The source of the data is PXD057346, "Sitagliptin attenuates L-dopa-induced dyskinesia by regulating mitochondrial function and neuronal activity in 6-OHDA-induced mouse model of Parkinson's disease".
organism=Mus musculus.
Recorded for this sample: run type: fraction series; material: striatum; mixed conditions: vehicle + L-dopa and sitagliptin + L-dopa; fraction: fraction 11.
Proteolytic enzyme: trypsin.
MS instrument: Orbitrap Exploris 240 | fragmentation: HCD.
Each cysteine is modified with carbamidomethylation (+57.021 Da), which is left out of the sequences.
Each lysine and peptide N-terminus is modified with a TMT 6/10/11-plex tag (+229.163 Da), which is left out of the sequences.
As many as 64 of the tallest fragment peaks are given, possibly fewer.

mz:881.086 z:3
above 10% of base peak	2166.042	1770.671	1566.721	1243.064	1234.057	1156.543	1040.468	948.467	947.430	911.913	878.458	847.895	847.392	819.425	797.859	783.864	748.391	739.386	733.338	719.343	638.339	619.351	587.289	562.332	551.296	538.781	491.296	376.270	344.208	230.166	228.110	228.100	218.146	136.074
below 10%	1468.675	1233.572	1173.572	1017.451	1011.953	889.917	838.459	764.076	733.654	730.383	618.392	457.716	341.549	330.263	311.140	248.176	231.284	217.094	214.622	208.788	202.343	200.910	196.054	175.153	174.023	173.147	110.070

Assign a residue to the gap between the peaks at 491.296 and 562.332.
The gap amounts to 71.036; the matching residue is alanine (A) at residue mass 71.037.

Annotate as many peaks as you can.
[(376.270, "y1 +K"), (491.296, "y2 +N(+0.98)"), (562.332, "y3 +A"), (619.351, "y4 +G"), (748.391, "y5 +E"), (819.425, "y6 +A"), (948.467, "y7 +E"), (1468.675, "y11"), (344.208, "b1 +N"), (638.339, "b3 +FF"), (739.386, "b4 +T"), (1173.572, "b7 +RYD"), (587.289, "b7(2+)"), (733.338, "b9(2+) +YE"), (797.859, "b10(2+) +E"), (847.392, "b11(2+) +V"), (911.913, "b12(2+) +E"), (947.430, "b13(2+) +A"), (1011.953, "b14(2+) +E"), (1040.468, "b15(2+) +G"), (730.383, "y5-H2O"), (878.458, "b5-NH3"), (1156.543, "b7-NH3"), (136.074, "imm. Y"), (230.166, "cleaved tag")]

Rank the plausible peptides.
NFFTRYDYEEVEAEGAN(+0.98)K, 99%

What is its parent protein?
Phosphoglucomutase-1 (Pgm1, Q9D0F9), residues 423 to 440.

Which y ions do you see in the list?
y1, y2, y3, y4, y5, y6, y7 and y11.

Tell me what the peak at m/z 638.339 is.
Identity of m/z 638.339: b3 - the first 3 residues (NFF), charge 1+.

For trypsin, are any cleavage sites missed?
1 in total, after R5.